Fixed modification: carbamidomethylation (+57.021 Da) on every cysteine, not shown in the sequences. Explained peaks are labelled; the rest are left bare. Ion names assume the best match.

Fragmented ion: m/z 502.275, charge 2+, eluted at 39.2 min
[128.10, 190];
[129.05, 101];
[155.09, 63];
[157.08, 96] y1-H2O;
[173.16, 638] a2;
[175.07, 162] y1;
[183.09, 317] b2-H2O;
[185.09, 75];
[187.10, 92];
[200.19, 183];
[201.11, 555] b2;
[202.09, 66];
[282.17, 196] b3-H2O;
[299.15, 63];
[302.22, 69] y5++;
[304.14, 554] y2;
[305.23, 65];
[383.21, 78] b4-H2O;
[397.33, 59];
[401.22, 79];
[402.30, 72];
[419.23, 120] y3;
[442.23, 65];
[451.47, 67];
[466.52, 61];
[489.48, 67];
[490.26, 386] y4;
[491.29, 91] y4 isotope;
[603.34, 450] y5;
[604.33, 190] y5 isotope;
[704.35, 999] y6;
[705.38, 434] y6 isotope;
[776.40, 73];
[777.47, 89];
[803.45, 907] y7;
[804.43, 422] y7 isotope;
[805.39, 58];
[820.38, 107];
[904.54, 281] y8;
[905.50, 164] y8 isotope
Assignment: VTVTLADER
How sure: near certain
Modified residues: none
Molecular formula: C42H74N12O16
Bonds covered: 8 of 8
Order not shown by the fragments: none

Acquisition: For digestion, trypsin was used. Precursors were fragmented using HCD; instrument: Orbitrap Fusion. Fragments were measured at unit resolution, so match them within 0.5 m/z.